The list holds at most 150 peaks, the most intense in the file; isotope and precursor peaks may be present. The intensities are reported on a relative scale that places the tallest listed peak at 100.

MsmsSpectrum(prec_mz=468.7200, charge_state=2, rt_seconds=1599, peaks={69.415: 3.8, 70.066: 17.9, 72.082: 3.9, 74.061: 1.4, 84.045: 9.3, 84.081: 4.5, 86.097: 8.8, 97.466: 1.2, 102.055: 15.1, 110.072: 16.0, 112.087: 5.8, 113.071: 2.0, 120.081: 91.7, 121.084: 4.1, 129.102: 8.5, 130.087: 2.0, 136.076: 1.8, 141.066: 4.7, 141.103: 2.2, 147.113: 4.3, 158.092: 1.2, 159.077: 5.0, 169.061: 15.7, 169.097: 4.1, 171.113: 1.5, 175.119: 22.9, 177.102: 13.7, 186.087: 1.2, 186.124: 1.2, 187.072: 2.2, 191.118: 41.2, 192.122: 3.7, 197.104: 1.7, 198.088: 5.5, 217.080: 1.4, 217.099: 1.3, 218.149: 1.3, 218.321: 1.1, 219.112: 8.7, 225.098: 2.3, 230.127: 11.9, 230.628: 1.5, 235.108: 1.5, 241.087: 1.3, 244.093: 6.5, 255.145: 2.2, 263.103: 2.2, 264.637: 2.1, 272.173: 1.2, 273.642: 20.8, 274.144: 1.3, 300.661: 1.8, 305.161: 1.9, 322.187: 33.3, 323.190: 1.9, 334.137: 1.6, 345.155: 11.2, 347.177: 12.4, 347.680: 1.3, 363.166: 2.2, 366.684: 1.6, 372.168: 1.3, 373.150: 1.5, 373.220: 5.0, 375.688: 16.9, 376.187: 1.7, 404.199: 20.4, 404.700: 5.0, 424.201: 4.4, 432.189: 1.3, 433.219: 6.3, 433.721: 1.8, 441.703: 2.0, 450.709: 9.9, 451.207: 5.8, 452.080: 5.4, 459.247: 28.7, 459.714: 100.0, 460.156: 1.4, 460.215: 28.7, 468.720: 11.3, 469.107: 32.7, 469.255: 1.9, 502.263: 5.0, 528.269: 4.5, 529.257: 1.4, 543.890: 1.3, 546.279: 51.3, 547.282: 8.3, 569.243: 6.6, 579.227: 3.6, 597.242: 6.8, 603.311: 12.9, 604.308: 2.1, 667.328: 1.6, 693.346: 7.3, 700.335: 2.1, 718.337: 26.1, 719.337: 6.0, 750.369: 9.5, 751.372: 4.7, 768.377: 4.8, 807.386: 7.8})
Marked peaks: 84.045 E-18 immonium, 102.055 a_1, 110.072 H immonium, 112.087 R-17 immonium, 120.081 F immonium, 121.084 F immonium 13C, 158.092 y_1-17, 159.077 a_2, 169.061 b_2-18, 175.119 y_1, 187.072 b_2, 197.104 internal-SH-28, 217.099 internal-FS-18, 225.098 internal-SH, 235.108 internal-FS, 244.093 b_3, 264.637 y_4-18^2, 273.642 y_4^2, 274.144 y_4^2 13C, 305.161 y_2-17, 322.187 y_2, 323.190 y_2 13C, 347.177 y_5^2, 347.680 y_5^2 13C, 366.684 y_6-18^2, 372.168 internal-FSH, 373.150 b_4-18, 375.688 y_6^2, 376.187 y_6^2 13C, 404.199 y_7^2, 404.700 y_7^2 13C, 459.247 y_3, 459.714 parent-18^2, 460.215 parent-18^2 13C, 468.720 parent^2, 528.269 y_4-18, 529.257 y_4-17, 546.279 y_4, 547.282 y_4 13C, 597.242 b_6-18, 693.346 y_5, 750.369 y_6, 751.372 y_6 13C, 807.386 y_7
Sequence: EGGFSHFR
Certainty: 0.99
Molecular formula: C42H57N13O12
Precursor error: +0.5 ppm
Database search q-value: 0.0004
Measured neutral mass: 935.425 Da
Probably mixed in: AFDTETPR [z=2] - 219.112 b_2, 272.173 y_2, 334.137 b_3, 373.220 y_3, 502.263 y_4, 603.311 y_5, 718.337 y_6

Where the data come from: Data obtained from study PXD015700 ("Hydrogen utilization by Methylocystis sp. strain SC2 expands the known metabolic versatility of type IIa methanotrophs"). Species sampled: Methylocystis hydrogenophila. Conditions of this sample: strain: SC2; material: cells. The proteins were cleaved with trypsin. Instrument for these spectra: Q Exactive.